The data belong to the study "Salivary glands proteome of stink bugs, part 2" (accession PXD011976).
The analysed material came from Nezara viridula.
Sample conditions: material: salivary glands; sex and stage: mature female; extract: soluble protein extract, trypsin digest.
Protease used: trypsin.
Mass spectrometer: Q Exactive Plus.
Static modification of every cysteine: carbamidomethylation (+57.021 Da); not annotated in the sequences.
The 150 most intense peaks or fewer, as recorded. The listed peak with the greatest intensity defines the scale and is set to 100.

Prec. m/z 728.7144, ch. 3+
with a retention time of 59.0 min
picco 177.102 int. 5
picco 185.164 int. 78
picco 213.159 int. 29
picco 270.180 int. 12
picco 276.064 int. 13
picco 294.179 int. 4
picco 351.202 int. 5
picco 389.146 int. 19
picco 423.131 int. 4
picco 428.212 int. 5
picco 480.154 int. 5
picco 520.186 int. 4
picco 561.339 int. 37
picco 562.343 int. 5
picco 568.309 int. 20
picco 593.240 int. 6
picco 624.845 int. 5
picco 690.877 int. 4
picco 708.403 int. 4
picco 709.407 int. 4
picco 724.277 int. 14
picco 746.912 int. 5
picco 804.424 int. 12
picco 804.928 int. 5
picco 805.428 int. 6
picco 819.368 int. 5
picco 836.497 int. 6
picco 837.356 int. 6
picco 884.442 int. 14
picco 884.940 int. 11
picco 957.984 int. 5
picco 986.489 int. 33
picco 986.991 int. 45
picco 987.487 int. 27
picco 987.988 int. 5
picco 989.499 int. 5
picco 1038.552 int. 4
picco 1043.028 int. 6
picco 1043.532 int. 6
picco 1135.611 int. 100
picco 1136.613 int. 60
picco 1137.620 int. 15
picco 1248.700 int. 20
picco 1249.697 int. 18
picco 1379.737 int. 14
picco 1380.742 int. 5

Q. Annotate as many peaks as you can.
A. 294.18 [y2], 351.20 [y3], 561.34 [y5], 708.40 [y6], 836.50 [y7], 1038.55 [y9], 1135.61 [y10], 568.31 [y10++], 1248.70 [y11], 624.85 [y11++], 1379.74 [y12], 746.91 [y13++], 804.42 [y14++], 884.44 [y15++], 957.98 [y16++], 986.49 [y17++], 1043.03 [y18++], 213.16 [b2], 270.18 [b3], 185.16 [a2], 276.06 [CD internal], 389.15 [CDL internal], 423.13 [FCD internal], 428.21 [PSDK internal], 480.15 [GFCD internal], 520.19 [CDLM internal], 562.34 [y5 isotope], 709.41 [y6 isotope], 804.93 [y14++ isotope], 805.43 [y14++ 2nd isotope], 884.94 [y15++ isotope], 986.99 [y17++ isotope], 987.49 [y17++ 2nd isotope], 987.99 [y17++ 3rd isotope], 1043.53 [y18++ isotope], 1136.61 [y10 isotope], 1137.62 [y10 2nd isotope], 1249.70 [y11 isotope], 1380.74 [y12 isotope]

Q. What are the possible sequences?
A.
  VLGFCDLMLPSDKFPLGFK, probability 0.99

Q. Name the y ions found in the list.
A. y2, y3, y5, y6, y7, y9, y10, y11, y12, y13, y14, y15, y16, y17 and y18.

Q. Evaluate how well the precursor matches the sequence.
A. The error is +2.5 ppm relative to the theoretical m/z of 728.7126.

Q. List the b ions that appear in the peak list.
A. b2 and b3.

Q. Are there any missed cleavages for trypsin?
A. 1; cleavage was missed after K13.